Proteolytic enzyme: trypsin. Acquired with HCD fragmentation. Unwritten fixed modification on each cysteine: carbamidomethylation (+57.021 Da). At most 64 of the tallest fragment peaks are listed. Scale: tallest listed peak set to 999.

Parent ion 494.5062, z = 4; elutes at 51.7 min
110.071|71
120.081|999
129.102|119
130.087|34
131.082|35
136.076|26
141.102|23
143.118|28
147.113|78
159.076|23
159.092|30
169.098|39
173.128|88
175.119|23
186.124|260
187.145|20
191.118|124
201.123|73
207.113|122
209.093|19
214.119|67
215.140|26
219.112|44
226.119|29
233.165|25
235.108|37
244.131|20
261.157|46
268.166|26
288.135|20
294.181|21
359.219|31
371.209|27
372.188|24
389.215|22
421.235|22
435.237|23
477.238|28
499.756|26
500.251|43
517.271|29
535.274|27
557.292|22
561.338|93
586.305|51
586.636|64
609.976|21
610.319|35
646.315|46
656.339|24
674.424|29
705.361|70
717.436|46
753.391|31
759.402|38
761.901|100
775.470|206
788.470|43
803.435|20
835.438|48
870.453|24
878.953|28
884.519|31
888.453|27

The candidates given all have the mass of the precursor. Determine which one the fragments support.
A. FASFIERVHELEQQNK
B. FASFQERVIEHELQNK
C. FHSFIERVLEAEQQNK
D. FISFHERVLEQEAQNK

A
Compare the matched b and y ions: 16 for A, 11 for B, 7 for C and 5 for D.

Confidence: 99%
Assignments:
imm(H): 110.071
imm(F): 120.081
y1-H2O: 129.102
y1-NH3: 130.087
y2++: 131.082
y1: 147.113
AS internal: 159.076
a2: 191.118
SF-CO internal: 207.113
b2: 219.112
SF internal: 235.108
y2-NH3: 244.131
y2: 261.157
b3-H2O: 288.135
y3-NH3: 372.188
y3: 389.215
SFIE internal: 477.238
y4-NH3: 500.251
y4: 517.271
y13+++: 557.292
y14+++: 586.305
y14+++ 13C: 586.636
y15+++: 609.976
y5: 646.315
b11-H2O++: 656.339
y11++: 705.361
y12-NH3++: 753.391
y6: 759.402
y12++: 761.901
y13++: 835.438
y14++: 878.953
y7: 888.453